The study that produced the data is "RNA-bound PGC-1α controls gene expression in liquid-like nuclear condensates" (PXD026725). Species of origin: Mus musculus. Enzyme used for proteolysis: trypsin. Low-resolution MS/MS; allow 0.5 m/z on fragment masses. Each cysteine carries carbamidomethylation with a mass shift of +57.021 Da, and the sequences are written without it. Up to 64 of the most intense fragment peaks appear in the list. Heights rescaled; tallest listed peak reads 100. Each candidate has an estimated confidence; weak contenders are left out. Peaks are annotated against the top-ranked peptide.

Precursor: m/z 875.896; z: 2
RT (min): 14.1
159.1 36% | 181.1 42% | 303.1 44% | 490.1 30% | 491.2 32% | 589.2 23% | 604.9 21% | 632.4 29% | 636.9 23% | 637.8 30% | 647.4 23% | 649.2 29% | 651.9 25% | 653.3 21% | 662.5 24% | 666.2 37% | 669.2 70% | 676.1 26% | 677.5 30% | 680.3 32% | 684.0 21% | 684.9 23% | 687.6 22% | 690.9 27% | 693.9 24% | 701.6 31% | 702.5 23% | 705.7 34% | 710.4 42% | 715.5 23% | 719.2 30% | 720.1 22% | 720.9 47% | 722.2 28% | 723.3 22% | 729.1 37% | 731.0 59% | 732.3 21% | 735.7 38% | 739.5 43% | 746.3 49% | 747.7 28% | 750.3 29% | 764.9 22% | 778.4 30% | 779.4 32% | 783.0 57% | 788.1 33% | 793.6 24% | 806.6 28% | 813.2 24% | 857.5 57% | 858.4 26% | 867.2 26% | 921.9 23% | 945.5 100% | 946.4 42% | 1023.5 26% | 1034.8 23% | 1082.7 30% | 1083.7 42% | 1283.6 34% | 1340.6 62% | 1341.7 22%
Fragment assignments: y8 = 945.5, b7 = 669.2, y12 = 1340.6, y14 2+ = 783.0, y6 = 746.3, y2 = 303.1, y13 2+ = 739.5, y8 13C = 946.4, a2 = 159.1, y11 = 1283.6, y9 = 1082.7, y5 = 632.4, b8 = 806.6, prec-H2O 2+ = 867.2, y12 13C = 1341.7
Potential peptides:
1. SVSHGSNHAQNAEEQR - 99%
PTMs: none; Molecular formula: C68H107N27O28; Bonds covered: 9 of 15; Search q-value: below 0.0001; Measured neutral mass: 1749.777 Da; Residues the ladder does not order: S1-V2, S6-N7, A9-Q10, A12-E14, Q15-R16